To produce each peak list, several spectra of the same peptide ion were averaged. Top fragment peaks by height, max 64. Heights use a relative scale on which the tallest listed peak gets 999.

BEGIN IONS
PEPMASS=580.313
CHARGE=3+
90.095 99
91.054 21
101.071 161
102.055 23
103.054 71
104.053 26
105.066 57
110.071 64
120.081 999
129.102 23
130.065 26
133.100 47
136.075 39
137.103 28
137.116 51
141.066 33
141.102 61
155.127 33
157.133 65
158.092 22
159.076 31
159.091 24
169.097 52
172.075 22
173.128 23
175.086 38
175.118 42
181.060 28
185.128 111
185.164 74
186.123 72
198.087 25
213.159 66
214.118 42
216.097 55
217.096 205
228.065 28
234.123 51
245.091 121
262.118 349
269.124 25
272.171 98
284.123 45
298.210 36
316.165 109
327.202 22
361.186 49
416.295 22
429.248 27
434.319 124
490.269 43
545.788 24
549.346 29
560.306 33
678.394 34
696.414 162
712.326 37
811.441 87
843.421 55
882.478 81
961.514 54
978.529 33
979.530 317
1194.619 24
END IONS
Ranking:
  FNVLASQPADFDR[+10.0083]IK[+8.0142] - confident, 99%
Calculated mass: 1737.9169 Da
Bond coverage: 10 of 14
Species: Escherichia coli
Residues whose order the peaks leave open: F1-N2, L4-A5, S6-Q7, R13-I14
Ions assigned:
* 101.071 = imm(Q)
* 120.081 = imm(F)
* 137.116 = y1-18
* 141.066 = AS-18 internal
* 141.102 = PA-28 internal
* 155.127 = y1
* 157.133 = LA-28 internal
* 159.076 = AS internal
* 169.097 = PA internal
* 185.128 = LA internal
* 185.164 = VL-28 internal
* 186.123 = NV-28 internal
* 198.087 = SQ-18 internal
* 213.159 = VL internal
* 214.118 = NV internal
* 216.097 = SQ internal
* 234.123 = a2
* 245.091 = b2-17
* 262.118 = b2
* 284.123 = PAD internal
* 327.202 = NVL internal
* 361.186 = b3
* 434.319 = y3
* 490.269 = y8^2
* 545.788 = y9-17^2
* 549.346 = y4
* 696.414 = y5
* 712.326 = PADFDR[+10.0083] internal
* 811.441 = y6
* 882.478 = y7
* 961.514 = y8-18
* 979.530 = y8
* 1194.619 = y10

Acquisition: The sample is from Escherichia coli. Fragmentation was carried out by HCD.